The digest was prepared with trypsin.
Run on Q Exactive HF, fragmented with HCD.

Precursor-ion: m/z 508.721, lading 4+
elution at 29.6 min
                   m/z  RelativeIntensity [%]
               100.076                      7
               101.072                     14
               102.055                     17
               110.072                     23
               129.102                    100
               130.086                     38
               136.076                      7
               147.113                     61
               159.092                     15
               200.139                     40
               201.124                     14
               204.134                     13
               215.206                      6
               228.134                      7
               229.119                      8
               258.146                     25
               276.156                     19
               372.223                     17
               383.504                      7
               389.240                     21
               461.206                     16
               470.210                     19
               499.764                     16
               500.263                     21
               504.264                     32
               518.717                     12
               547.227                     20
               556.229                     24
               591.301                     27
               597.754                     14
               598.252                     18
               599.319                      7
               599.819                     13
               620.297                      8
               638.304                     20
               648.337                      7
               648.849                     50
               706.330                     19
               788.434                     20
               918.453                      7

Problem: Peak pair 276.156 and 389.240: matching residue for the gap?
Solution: The peaks are 113.084 apart, matching leucine or isoleucine (L/I) with residue mass 113.084.

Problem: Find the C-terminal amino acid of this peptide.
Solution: K (lysine).

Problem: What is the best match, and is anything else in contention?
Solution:
1. EAGRSHWDDGTNDSDLEK	almost certain, 99%

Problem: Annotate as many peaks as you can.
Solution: {"y1": 147.113, "y2": 276.156, "y3": 389.240, "y4": 504.264, "y5": 591.301, "y6": 706.330, "y8++": 461.206, "y10++": 547.227, "b6": 638.304, "b8++": 470.210, "b10++": 556.229, "y1-H2O": 129.102, "y1-NH3": 130.086, "y2-H2O": 258.146, "b6-H2O": 620.297, "b9-H2O++": 518.717, "b11-H2O++": 597.754, "b11-NH3++": 598.252, "a1": 102.055, "internal DL-CO": 201.124, "internal DL": 229.119, "imm H": 110.072, "imm W": 159.092}

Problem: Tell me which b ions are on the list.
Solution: b6, b8 and b10.